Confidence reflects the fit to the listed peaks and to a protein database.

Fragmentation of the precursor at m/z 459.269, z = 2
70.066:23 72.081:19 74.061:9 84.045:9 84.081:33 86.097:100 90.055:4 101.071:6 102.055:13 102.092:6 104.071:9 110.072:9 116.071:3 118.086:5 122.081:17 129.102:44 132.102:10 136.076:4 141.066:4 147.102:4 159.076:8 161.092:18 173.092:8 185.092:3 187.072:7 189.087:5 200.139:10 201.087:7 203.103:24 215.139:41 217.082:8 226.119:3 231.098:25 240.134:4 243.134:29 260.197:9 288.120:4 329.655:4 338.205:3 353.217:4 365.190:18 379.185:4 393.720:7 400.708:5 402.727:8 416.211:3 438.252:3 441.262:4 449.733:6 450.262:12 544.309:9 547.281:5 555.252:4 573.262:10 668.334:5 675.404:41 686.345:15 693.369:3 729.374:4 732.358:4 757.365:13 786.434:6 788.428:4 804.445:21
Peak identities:
  132.102 y1 +L
  260.197 y2 +K
  675.404 y6
  338.205 y6++
  804.445 y7 +E
  402.727 y7++
  243.134 b2 +IE
  786.434 b7
  393.720 b7++
  215.139 a2
  450.262 precursor-H2O++
  288.120 internal SEA
  416.211 internal SEAK
  84.045 immonium E-H2O
  84.081 immonium K-NH3
  86.097 immonium L/I
  102.055 immonium E
Likeliest peptide: IESEAKKL (confidence 75%)
Measured neutral mass: 916.523 Da

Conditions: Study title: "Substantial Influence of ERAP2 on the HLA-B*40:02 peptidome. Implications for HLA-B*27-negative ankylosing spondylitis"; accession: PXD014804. Source species: Homo sapiens. Experimental condition: strain: HMy2.C1R transfected with HLA-B*40:02; material: B lymphoblastoid cells; extract: HLA class I-bound peptides (W6/32 immunoaffinity, acid elution). The peptides were not produced by a protease digestion step. Mass spectrometer: Q Exactive. Fragmentation method: HCD.